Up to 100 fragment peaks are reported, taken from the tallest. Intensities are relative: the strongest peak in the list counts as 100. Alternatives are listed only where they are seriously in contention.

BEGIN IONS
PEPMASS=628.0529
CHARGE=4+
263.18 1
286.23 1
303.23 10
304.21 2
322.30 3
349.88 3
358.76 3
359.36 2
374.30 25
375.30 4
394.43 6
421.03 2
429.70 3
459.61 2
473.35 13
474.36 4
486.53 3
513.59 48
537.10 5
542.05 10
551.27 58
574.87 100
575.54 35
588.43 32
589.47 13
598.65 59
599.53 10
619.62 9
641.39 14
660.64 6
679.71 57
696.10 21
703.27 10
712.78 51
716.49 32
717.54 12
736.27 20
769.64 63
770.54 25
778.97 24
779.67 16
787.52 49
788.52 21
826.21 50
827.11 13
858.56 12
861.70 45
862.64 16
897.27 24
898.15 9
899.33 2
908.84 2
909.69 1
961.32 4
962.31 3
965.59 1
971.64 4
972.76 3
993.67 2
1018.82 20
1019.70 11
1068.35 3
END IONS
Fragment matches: 374.30 [y3] | 375.30 [y3 13C] | 394.43 [y8²⁺] | 473.35 [y4] | 474.36 [y4 13C] | 588.43 [y5] | 589.47 [y5 13C] | 598.65 [y16³⁺ or b16³⁺] | 641.39 [y6-H2O or b18³⁺] | 679.71 [b19³⁺] | 712.78 [b20³⁺] | 716.49 [y7 or b7] | 779.67 [b14-H2O²⁺] | 787.52 [y8]
Rank 1: AAMQGRTEC[Carbamidomethyl]VRALMM[Oxidation]AGADVQAR
Estimated probability: 75%
Also possible: AAMQGRTEC[Carbamidomethyl]VRALM[Oxidation]MAGADVQAR (20%); AAM[Oxidation]QGRTEC[Carbamidomethyl]VRALMMAGADVQAR (5%)
Localization is not certain.
Protein's organism: Mus musculus | Precursor neutral mass: 2508.182 Da

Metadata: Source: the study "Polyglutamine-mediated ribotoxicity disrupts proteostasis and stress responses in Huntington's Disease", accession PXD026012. Organisms in this study: Homo sapiens and Mus musculus. Experimental condition: method: CID, ion trap MS/MS peak list (MaxQuant). Protein cleavage by trypsin. Fragment masses are of low resolution, good to about 0.5 m/z.